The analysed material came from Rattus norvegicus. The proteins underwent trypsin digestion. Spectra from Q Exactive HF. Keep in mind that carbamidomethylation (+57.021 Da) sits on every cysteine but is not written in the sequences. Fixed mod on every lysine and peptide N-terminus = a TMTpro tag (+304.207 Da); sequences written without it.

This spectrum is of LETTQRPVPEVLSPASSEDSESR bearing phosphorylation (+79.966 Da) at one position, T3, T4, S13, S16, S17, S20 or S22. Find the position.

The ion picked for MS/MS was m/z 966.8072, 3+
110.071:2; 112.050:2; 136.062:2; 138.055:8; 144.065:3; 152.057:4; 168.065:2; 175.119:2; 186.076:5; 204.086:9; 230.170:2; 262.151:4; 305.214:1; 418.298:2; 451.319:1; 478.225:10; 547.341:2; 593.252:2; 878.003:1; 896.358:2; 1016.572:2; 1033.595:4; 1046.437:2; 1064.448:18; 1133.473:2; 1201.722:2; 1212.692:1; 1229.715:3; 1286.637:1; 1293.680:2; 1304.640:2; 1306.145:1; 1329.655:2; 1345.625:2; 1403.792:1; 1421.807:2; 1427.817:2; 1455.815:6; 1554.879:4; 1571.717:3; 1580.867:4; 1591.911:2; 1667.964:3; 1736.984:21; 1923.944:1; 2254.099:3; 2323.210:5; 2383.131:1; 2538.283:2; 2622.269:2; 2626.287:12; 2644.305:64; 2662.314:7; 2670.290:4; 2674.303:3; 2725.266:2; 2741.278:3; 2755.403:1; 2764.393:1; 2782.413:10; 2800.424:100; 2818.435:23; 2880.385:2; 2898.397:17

Localized to S13: LETTQRPVPEVLS[Phospho]PASSEDSESR. What is seen for y8+ at 896.358 and y10+ at 1064.448 fits S13 and does not fit S16. A fit to y8+ at 896.358 and y10+ at 1064.448 is obtained with S13 and not with S17. y4+ at 478.225, y8+ at 896.358 and y10+ at 1064.448 can be explained by S13 but not by S20.

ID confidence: 0.99
Peaks accounted for:
175.119,y1+
262.151,y2+
478.225,y4+
593.252,y5+
896.358,y8+
1064.448,y10+
418.298,b1+
547.341,b2+
1033.595,b6+
1229.715,b8+
1455.815,b10+
1554.879,b11+
1667.964,b12+
1046.437,y10-H2O+
1133.473,y11-H3PO4+
1345.625,y13-H3PO4+
1571.717,y15-H3PO4+
1923.944,y18-H3PO4+
2254.099,y21-H3PO4+
2383.131,y22-H3PO4+
1016.572,b6-NH3+
1212.692,b8-NH3+
1736.984,b13-H3PO4+
2323.210,b19-H3PO4+
1201.722,a8+
1427.817,a10+
2898.397,precursor+
305.214,tag ion